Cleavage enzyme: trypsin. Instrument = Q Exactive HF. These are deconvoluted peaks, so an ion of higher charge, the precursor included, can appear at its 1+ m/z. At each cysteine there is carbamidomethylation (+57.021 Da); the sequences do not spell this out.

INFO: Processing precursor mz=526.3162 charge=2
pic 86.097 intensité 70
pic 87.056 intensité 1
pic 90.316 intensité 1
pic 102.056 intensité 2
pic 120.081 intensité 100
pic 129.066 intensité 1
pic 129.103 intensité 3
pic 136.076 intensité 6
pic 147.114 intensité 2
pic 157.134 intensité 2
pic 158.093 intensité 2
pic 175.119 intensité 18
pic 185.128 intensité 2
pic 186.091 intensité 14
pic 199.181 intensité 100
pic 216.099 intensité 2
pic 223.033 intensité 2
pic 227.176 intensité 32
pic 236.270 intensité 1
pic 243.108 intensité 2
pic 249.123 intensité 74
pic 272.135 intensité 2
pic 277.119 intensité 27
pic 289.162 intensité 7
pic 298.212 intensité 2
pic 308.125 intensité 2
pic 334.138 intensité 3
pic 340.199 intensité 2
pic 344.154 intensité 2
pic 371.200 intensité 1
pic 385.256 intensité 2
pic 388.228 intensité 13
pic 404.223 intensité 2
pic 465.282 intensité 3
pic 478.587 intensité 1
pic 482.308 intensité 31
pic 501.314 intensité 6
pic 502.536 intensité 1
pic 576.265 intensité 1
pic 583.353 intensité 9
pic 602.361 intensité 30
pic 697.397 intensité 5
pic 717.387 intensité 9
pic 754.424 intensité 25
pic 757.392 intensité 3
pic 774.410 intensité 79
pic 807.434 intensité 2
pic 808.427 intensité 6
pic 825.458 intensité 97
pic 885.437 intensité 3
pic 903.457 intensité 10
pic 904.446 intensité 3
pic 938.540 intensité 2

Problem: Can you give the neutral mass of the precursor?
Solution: 1050.618 Da, i.e. (m/z − 1.00728) × 2.

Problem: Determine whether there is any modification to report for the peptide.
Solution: None.

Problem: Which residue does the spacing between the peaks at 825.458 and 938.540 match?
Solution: Taking the difference yields 113.082, in agreement with leucine or isoleucine (L/I), residue mass 113.084.

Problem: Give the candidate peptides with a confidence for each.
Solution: LIAGNTPPLR
Estimated confidence: 0.99

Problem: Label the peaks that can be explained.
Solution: 86.097 immonium L/I; 87.056 immonium N; 129.066 internal-AG; 157.134 internal-IA-CO; 158.093 y1-NH3; 175.119 y1; 185.128 internal-IA; 199.181 a2; 216.099 internal-NT; 227.176 b2; 243.108 internal-AGN; 298.212 b3; 340.199 y6-H2O(2+); 344.154 internal-AGNT; 385.256 y3; 404.223 y8-H2O(2+); 465.282 y4-NH3; 482.308 y4; 583.353 y5; 697.397 y6; 754.424 y7; 808.427 y8-NH3; 825.458 y8; 938.540 y9

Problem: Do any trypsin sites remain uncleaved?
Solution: None present.